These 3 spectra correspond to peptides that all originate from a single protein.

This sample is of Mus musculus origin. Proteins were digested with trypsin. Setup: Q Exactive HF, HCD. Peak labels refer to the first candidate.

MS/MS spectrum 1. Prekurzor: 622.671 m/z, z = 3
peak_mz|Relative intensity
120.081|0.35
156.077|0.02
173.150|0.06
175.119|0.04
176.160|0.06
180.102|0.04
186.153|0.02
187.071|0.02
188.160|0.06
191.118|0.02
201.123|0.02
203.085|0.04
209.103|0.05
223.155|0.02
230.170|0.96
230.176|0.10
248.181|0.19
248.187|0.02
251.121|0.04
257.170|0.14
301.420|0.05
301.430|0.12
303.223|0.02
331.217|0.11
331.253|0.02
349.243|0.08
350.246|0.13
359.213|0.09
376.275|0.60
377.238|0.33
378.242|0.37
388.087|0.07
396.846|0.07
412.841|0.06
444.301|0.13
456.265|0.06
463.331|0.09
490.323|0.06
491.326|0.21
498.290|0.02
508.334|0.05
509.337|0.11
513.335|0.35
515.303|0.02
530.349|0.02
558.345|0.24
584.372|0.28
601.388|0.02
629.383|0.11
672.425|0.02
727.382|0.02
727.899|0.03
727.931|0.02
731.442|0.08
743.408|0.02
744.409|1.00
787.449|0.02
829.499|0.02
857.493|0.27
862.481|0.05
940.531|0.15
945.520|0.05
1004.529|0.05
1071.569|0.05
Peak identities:
  376.28 y1
  513.34 y2
  257.17 y2 2+
  584.37 y3
  731.44 y4
  862.48 y5
  331.22 b1
  444.30 b2
  558.35 b3
  629.38 b4
  744.41 b5
  857.49 b6
  1004.53 b7
  945.52 y6-CH4SO
  727.38 b5-NH3
  940.53 b7-CH4SO
  1071.57 b8-CH4SO
  303.22 a1
  530.35 a3
  601.39 a4
  829.50 a6
  187.07 internal AD
  209.10 internal AH
  120.08 imm. F
  230.17 cleaved tag
Candidate sequences: {"[TMT6plex]-TLNADLM[Oxidation]MFAHK[TMT6plex]": "confident"}

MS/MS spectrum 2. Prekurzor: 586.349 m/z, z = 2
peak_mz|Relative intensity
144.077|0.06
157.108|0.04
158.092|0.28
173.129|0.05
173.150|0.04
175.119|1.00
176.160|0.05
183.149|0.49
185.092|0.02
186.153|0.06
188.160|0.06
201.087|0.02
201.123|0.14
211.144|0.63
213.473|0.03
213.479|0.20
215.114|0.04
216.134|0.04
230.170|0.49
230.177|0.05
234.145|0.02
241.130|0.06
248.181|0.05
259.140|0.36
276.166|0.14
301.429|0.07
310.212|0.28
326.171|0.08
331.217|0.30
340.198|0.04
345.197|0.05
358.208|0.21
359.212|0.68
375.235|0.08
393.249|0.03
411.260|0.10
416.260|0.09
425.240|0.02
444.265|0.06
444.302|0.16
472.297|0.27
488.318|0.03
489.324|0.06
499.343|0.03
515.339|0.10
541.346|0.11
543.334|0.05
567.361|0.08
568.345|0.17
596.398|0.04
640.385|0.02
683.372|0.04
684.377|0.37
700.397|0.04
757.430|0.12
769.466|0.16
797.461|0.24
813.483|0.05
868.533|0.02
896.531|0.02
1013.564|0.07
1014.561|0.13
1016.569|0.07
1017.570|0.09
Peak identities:
  175.12 y1
  276.17 y2
  375.24 y3
  488.32 y4
  700.40 y6
  813.48 y7
  359.21 b1
  472.30 b2
  684.38 b4
  797.46 b5
  896.53 b6
  157.11 y1-H2O
  158.09 y1-NH3
  259.14 y2-NH3
  358.21 y3-NH3
  567.36 y5-H2O
  568.35 y5-NH3
  683.37 y6-NH3
  331.22 a1
  444.30 a2
  769.47 a5
  868.53 a6
  173.13 internal VT-CO
  183.15 internal PI-CO
  201.12 internal VT
  211.14 internal PI
  310.21 internal PIV
  326.17 internal IDP
  411.26 internal PIVT
  425.24 internal DPIV
  230.17 cleaved tag
Candidate sequences: {"[TMT6plex]-EIDPIVTR": "confident"}

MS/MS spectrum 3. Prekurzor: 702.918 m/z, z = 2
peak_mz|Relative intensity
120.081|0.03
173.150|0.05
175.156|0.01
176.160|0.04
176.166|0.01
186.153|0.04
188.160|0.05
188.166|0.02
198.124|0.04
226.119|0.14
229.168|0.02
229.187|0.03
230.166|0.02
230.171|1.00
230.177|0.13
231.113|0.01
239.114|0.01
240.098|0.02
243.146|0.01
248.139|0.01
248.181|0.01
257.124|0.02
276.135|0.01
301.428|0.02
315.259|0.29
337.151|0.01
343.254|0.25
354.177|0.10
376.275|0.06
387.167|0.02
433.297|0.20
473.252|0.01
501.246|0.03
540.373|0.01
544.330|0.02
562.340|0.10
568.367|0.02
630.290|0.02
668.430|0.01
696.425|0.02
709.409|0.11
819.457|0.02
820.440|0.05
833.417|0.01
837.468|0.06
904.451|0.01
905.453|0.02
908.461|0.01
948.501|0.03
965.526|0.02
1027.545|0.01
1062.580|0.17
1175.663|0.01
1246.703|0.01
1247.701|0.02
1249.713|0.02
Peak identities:
  376.28 y1
  433.30 y2
  562.34 y3
  709.41 y4
  837.47 y5
  965.53 y6
  1062.58 y7
  343.25 b1
  568.37 b3
  696.43 b4
  544.33 y3-H2O
  819.46 y5-H2O
  820.44 y5-NH3
  948.50 y6-NH3
  315.26 a1
  540.37 a3
  668.43 a4
  198.12 internal PQ-CO
  226.12 internal PQ
  248.14 internal QF-CO
  257.12 internal QQ
  276.14 internal QF
  354.18 internal PQQ
  501.25 internal PQQF
  630.29 internal PQQFE
  120.08 imm. F
  230.17 cleaved tag
Candidate sequences: {"[TMT6plex]-LPQQFEGK[TMT6plex]": "confident"}

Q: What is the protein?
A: Laminin subunit alpha-2 (Lama2, Q60675).